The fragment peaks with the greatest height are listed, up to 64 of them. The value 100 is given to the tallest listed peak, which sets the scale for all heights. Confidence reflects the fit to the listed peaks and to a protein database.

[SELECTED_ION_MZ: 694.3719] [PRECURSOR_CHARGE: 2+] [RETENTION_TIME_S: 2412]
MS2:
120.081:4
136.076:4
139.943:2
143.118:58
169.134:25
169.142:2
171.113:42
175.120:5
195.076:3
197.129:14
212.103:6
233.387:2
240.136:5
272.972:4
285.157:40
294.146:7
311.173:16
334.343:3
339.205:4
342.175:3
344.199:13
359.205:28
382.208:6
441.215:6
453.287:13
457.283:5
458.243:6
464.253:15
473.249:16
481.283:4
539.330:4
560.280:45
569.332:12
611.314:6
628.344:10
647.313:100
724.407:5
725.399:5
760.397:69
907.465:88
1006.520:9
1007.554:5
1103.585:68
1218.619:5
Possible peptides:
1) GINPVFLSSNPSR (99%)
Calculated monoisotopic mass: 1386.7256 Da
Error: +2.7 ppm
Intensity explained: 88%
Backbone bonds with an ion: 10 of 12
Protein match: Polyhomeotic-like protein 1 (PHC1, P78364)
Taxon: Homo sapiens
Residues the ladder does not order: G1-I2, P11-S12
Fragment ions:
- 120.081: immonium F
- 143.118: a2
- 169.134: int(PV-CO)
- 171.113: b2
- 175.120: y1
- 197.129: int(PV)
- 212.103: int(NP)
- 285.157: b3
- 311.173: int(NPV)
- 342.175: y3-NH3
- 344.199: int(PVF)
- 359.205: y3
- 382.208: b4
- 457.283: int(PVFL)
- 458.243: int(NPVF)
- 464.253: b5-NH3
- 473.249: y4
- 481.283: b5
- 560.280: y5
- 611.314: b6-NH3
- 628.344: b6
- 647.313: y6
- 724.407: b7-NH3
- 760.397: y7
- 907.465: y8
- 1103.585: y10

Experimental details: Sample from Homo sapiens. Precursors were fragmented using HCD.